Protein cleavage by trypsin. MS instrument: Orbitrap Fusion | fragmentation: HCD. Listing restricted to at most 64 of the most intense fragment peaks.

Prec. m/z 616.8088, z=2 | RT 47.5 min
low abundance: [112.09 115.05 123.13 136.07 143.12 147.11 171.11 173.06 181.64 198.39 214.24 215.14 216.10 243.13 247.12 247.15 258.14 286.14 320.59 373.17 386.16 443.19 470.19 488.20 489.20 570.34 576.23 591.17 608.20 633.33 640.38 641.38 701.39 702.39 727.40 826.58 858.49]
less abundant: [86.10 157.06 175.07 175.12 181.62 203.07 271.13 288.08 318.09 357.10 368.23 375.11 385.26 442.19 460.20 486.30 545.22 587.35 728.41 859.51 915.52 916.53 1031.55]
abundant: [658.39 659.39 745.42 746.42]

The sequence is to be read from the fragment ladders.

At charge 2+, a precursor m/z of 616.8088 gives a neutral mass of 1231.603 Da.

y series | from C-terminus | start H2O + H+ (19.018):
y1 175.12: +156.10 = R
y3 385.26: +210.14 = a gap that may be L/I + P (this step gives no order)
y4 486.30: +101.04 = T
y5 587.35: +101.05 = T
y6 658.39: +71.04 = A
y7 745.42: +87.03 = S
y9 915.52: +170.10 = a gap that may be A + V, or G + L/I (this step gives no order)
The gap from the last y ion to the whole peptide (MH+) is 317.09, which corresponds to an unresolved gap

From the N-terminus, the b series, with one proton (1.007) as its origin:
b2 203.07: +202.06 = a gap that may be A + M, or C + V, or D + S (this step gives no order)
b3 318.09: +115.02 = D
b4 375.11: +57.02 = G
b5 488.20: +113.09 = L/I

The steps fix (202.06 Da)DGLSATT(210.14 Da)R, where a mass stands for residues that they leave open. Leu and Ile weigh the same, so both are written L.

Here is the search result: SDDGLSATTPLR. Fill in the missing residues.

SD accounts for the 202.06 gap (calc. 202.059).
PL accounts for the 210.14 gap (calc. 210.137).
Total: 1231.604 Da calculated, 1231.603 Da from the precursor.

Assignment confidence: 99%
Ion assignments:
imm(L/I)	86.10
imm(R-NH3)	112.09
int GL-CO	143.12
int GL	171.11
int DG	173.06
a2	175.07
y1	175.12
b2	203.07
int GLS	258.14
int DGL	286.14
int DDG	288.08
b3	318.09
b4-H2O	357.10
y3-NH3	368.23
int DGLS	373.17
b4	375.11
y3	385.26
a5	460.20
b5-H2O	470.19
y4	486.30
b5	488.20
y5	587.35
y6-H2O	640.38
y6	658.39
y7-H2O	727.40
y7	745.42
y9	915.52